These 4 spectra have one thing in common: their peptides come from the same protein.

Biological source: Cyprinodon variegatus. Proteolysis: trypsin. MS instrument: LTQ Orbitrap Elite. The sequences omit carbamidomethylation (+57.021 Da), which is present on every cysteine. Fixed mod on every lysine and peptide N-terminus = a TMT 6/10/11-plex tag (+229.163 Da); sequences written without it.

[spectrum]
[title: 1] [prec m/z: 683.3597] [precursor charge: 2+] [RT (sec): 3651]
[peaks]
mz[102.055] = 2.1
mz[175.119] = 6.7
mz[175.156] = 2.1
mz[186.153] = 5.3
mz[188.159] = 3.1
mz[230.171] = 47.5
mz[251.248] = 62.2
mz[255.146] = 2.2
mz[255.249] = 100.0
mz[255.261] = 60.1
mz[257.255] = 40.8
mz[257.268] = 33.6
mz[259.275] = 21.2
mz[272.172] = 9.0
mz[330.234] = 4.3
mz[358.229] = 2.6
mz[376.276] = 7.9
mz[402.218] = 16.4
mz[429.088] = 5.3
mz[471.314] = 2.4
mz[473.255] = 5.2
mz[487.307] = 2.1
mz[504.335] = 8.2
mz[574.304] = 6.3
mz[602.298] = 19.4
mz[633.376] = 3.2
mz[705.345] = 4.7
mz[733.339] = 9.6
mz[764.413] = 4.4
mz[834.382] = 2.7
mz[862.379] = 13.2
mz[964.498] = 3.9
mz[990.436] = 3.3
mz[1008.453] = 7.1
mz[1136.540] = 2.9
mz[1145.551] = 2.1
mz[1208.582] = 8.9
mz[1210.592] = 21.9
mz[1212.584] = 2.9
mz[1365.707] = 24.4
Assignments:
y1	376.276
y2	504.335
y3	633.376
y4	764.413
y6	964.498
b2	402.218
b3	473.255
b4	602.298
b5	733.339
b6	862.379
b7	990.436
y2-NH3	487.307
a4	574.304
a5	705.345
a6	834.382
precursor	1365.707
immonium E	102.055
cleaved tag	230.171
ID: GDAEMEQK
Chance of being right: 99%
Competing matches: none

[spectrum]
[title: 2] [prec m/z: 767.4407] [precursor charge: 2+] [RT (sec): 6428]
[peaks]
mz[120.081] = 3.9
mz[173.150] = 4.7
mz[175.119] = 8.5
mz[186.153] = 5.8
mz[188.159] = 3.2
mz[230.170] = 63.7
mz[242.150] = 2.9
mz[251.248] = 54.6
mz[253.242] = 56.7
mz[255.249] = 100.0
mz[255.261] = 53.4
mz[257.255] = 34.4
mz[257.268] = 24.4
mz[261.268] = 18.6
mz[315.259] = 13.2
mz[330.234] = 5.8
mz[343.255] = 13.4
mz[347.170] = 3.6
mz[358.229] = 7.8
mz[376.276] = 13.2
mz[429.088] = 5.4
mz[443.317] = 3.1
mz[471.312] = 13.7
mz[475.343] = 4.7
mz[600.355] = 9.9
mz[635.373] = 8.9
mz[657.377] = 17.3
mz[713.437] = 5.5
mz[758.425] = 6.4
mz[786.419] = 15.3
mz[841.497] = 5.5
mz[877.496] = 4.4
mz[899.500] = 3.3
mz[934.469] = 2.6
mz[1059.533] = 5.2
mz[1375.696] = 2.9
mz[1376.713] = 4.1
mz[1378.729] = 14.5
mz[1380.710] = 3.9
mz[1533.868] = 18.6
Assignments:
y1	376.276
y2	475.343
y3	635.373
y5	877.496
b1	343.255
b2	471.312
b4	657.377
b5	786.419
b6	899.500
b7	1059.533
a1	315.259
a2	443.317
a5	758.425
precursor	1533.868
cleaved tag	230.170
ID: LQADELCVK
Chance of being right: 99%
Competing matches: none

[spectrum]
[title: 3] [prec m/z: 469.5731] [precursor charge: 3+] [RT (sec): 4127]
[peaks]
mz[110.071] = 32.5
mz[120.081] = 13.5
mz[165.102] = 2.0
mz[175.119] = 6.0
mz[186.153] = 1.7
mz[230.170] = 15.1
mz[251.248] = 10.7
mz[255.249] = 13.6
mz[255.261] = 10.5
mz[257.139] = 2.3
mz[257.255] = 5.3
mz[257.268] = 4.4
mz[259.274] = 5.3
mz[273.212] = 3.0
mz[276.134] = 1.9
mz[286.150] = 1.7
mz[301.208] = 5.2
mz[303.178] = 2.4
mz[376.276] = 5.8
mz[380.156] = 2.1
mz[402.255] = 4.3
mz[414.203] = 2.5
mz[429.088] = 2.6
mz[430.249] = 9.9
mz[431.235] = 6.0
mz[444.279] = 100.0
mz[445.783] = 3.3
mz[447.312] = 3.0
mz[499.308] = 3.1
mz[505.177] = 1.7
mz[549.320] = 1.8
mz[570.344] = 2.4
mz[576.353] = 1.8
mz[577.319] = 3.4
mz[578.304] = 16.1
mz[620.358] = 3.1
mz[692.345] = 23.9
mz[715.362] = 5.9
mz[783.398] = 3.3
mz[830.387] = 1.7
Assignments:
y1	175.119
y2	303.178
y3	431.235
y4	578.304
y5	715.362
y6	830.387
b1	301.208
b2	430.249
b3	577.319
b4	692.345
y2-NH3	286.150
a1	273.212
a2	402.255
a3	549.320
internal FQ	276.134
immonium H	110.071
immonium F	120.081
cleaved tag	230.170
ID: AEFDHFQQR
Chance of being right: 99%
Competing matches: none

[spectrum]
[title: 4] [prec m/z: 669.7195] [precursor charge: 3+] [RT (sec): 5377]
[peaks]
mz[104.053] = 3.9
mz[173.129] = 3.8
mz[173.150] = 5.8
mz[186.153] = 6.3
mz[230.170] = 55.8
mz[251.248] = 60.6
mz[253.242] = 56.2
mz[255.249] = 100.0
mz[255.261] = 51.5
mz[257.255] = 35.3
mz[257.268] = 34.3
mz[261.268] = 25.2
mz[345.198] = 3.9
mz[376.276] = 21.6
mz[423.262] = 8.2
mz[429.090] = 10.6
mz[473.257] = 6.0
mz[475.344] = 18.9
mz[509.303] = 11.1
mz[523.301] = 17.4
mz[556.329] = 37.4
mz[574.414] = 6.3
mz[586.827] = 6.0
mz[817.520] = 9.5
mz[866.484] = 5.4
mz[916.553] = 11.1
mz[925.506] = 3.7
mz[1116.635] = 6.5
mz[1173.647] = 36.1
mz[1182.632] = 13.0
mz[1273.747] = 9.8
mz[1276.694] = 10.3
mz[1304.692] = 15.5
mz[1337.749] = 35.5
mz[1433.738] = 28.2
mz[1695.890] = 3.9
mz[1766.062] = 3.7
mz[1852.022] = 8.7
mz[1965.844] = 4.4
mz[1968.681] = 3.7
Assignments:
y1	376.276
y2	475.344
y3	574.414
b3²⁺	423.262
b4	916.553
b5²⁺	523.301
b6	1116.635
b7	1173.647
b8	1304.692
b9	1433.738
a3	817.520
a8	1276.694
immonium M	104.053
cleaved tag	230.170
ID: KEEAEAGMEVVK
Chance of being right: 99%
Competing matches: none

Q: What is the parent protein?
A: Phosphoribosylformylglycinamidine synthase (A0A3Q2CY86).

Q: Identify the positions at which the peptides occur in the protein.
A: KEEAEAGMEVVK (438-449), GDAEMEQK (485-492), LQADELCVK (1012-1020), AEFDHFQQR (1132-1140).

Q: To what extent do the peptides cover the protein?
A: Residue count: 38 covered of 1318 total (3%).